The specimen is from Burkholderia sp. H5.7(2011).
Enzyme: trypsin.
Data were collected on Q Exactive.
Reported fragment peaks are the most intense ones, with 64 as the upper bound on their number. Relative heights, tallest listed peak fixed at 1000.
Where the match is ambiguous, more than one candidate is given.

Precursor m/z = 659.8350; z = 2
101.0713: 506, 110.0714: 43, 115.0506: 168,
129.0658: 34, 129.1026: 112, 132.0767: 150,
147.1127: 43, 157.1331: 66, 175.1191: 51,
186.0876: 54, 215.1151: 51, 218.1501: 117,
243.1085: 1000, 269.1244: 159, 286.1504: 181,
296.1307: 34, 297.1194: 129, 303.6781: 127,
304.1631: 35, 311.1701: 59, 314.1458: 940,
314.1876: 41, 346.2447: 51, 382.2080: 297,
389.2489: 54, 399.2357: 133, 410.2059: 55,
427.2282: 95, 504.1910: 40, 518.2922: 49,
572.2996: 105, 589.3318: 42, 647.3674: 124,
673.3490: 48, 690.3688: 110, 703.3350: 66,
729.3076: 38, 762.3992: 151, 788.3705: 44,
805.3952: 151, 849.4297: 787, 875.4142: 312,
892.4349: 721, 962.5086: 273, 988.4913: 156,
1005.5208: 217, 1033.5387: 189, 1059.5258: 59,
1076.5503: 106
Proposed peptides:
- GGQAISDTAEK(+43.01)AK 90%
Modifications: carbamylation on K11; Calculated monoisotopic mass: 1317.6525 Da; Precursor error: +2.3 ppm; Backbone bonds with an ion: 11 of 12; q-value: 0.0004; Stretches of unproven order: none
Fragment annotation: 243.11 is b(3), 314.15 is b(4), 892.43 is y(8), 101.07 is Imm-Q, 875.41 is y(8)-NH3, 1005.52 is y(9), 286.15 is a(4), 115.05 is b(2), 988.49 is y(9)-NH3, 805.40 is y(7), 399.24 is a(5), 297.12 is b(4)-NH3, 218.15 is y(2), 129.10 is y(1)-H2O, 690.37 is y(6), 1076.55 is y(10), 572.30 is y(5)-NH3, 427.23 is b(5), 1059.53 is y(10)-NH3, 410.21 is b(5)-NH3, 389.25 is y(3), 186.09 is int GQ, 215.12 is a(3), 518.29 is y(4), 673.35 is y(6)-NH3, 788.37 is y(7)-NH3, 147.11 is y(1), 589.33 is y(5), 296.13 is b(4)-H2O